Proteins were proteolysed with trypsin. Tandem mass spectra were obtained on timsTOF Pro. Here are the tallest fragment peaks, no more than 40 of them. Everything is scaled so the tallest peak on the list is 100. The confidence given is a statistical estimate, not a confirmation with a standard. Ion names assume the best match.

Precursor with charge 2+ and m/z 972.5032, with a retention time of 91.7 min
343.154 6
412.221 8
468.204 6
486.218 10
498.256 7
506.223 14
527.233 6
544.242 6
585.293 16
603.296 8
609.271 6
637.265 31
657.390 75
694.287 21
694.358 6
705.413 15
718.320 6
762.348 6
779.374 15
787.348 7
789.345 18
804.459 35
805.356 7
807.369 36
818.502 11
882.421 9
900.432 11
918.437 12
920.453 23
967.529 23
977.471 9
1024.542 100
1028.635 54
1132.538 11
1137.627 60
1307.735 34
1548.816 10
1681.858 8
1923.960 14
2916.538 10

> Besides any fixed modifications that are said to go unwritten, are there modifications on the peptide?
The answer is no.

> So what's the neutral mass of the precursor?
Neutral mass: 1942.992 Da; formula: (m/z − 1.00728) × 2.

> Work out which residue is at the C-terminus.
Lysine, written K.

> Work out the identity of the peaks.
412.221 -> int(PSNL); 506.223 -> b4; 609.271 -> a5; 637.265 -> b5; 657.390 -> y6; 694.287 -> b6; 779.374 -> a7; 804.459 -> y7; 807.369 -> b7; 920.453 -> b8; 967.529 -> y8; 977.471 -> b9; 1024.542 -> y9; 1137.627 -> y10; 1307.735 -> y12; 1548.816 -> y14-H2O; 1681.858 -> y15

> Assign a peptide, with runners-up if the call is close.
- YVDQMGILGYFPSNLVK, secure

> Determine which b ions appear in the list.
b4, b5, b6, b7, b8 and b9.

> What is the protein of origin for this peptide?
Otoraplin (A0A8C7ND59, Oncorhynchus mykiss), residues 121 to 137 (not unique: other genes encoding it, 4).

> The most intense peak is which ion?
m/z 1024.542 is y9: the last 9 residues (GYFPSNLVK), charge 1+.

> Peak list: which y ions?
y6, y7, y8, y9, y10, y12 and y15.